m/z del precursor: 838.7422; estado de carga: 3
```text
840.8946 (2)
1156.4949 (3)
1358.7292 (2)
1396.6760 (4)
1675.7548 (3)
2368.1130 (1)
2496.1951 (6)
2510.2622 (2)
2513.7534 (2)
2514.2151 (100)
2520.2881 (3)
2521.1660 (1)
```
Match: NGFIQSLKDDPSQSTNVLGEAKK with a calcium ion in place of two protons (+37.947 Da); the site is not settled, 0.40; something unlisted, 0.60
Neutral mass: 2513.205 Da
Identified fragments:
m/z 1156.4949: b10
m/z 1358.7292: y13
m/z 2368.1130: b22
m/z 2514.2151: p

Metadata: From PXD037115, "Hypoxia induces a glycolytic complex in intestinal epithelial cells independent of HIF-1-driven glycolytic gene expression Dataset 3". Taxon: Homo sapiens. The sample: strain: Caco-2; material: cells. Protease used: trypsin. MS/MS acquired on Q Exactive. The peak lists were processed by MaxQuant, which moves fragments of known charge to their 1+ m/z.